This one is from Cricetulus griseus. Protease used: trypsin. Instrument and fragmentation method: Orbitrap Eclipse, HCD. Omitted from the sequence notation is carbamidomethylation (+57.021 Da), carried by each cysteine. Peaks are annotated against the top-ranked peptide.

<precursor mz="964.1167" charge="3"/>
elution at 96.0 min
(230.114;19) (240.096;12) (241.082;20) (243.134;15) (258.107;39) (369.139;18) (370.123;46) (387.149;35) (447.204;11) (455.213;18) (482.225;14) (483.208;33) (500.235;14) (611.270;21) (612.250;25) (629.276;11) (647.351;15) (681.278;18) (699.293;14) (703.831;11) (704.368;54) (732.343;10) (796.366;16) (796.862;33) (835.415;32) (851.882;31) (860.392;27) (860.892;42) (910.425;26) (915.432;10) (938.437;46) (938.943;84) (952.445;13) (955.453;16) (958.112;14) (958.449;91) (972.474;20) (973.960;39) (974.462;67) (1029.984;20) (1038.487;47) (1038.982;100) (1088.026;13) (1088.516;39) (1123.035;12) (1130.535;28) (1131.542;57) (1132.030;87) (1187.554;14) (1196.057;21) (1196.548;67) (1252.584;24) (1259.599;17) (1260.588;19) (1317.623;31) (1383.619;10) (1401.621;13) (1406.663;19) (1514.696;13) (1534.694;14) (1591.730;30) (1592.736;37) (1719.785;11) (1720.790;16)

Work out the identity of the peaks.
y5: 647.351
y6 +G: 704.368
y7 +M: 835.415
y8 +H: 972.474
y10 +GT: 1130.535
y11 +E: 1259.599
y12 +F: 1406.663
y12^2: 703.831
y14 +GA: 1534.694
y15 +G: 1591.730
y15^2: 796.366
y16 +Q: 1719.785
y16^2: 860.392
y18^2 +GV: 938.437
y19^2 +A: 973.960
y20^2 +E: 1038.487
y21^2 +V: 1088.026
y22^2 +S: 1131.542
y23^2 +E: 1196.057
y24^2 +L: 1252.584
b2 +QE: 258.107
b3 +E: 387.149
b4 +L: 500.235
b5 +E: 629.276
y8-17: 955.453
y16-17^2: 851.882
y20-17^2: 1029.984
y22-17^2: 1123.035
y23-17^2: 1187.554
b2-18: 240.096
b2-17: 241.082
b3-18: 369.139
b3-17: 370.123
b4-18: 482.225
b4-17: 483.208
b5-18: 611.270
b5-17: 612.250
b6-17: 699.293
a2: 230.114
precursor-18^3: 958.112
precursor-17^3: 958.449
EL internal: 243.134
y16^2+i: 860.892
y18^2+i: 938.943
y19^2+i: 974.462
y20^2+i: 1038.982
y15+i: 1592.736
y16+i: 1720.790

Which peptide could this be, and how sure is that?
QEELESVEAGVQGGAFEGTHMGPFVER
Conf.: 99%
Next best: none in contention

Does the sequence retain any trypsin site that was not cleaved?
Missed sites: 0.